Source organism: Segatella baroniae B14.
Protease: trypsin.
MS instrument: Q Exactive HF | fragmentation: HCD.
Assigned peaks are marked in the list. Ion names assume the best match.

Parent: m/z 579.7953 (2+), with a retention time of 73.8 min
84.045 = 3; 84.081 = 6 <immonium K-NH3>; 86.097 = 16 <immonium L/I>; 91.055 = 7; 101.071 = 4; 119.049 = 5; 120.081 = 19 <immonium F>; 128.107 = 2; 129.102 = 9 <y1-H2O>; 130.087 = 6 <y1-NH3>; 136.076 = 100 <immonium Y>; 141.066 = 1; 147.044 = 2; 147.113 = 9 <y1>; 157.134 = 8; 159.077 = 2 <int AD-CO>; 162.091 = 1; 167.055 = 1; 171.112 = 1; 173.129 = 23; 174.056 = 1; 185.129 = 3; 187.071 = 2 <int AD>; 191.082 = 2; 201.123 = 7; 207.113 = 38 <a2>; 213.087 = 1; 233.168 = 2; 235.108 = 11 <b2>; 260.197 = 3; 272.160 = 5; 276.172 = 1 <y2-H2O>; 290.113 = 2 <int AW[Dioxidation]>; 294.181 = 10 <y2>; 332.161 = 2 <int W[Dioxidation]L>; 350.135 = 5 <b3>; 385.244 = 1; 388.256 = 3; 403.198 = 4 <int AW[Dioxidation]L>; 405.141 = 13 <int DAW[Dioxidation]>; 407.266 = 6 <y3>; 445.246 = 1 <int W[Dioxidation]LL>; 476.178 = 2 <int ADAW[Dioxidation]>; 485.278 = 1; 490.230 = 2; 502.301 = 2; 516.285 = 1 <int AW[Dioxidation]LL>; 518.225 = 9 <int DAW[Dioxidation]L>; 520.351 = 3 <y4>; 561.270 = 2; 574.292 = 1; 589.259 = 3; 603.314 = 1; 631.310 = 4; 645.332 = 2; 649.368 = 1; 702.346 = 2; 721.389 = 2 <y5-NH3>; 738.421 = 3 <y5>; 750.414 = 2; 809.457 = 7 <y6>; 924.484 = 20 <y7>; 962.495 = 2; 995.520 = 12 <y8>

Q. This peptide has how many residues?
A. 9 residues long.

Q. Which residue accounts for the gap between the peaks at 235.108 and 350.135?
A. Here the gap is 115.027, a match for aspartate (D) with its residue mass of 115.027.

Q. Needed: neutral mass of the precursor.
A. 1157.576 Da. Working: subtract the proton mass 1.00728 from the m/z, then multiply by 2.

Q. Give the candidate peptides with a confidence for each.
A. YADAW[Dioxidation]LLFK
Probability correct: 0.90
Other possibilities: none close

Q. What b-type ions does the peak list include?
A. b2 and b3.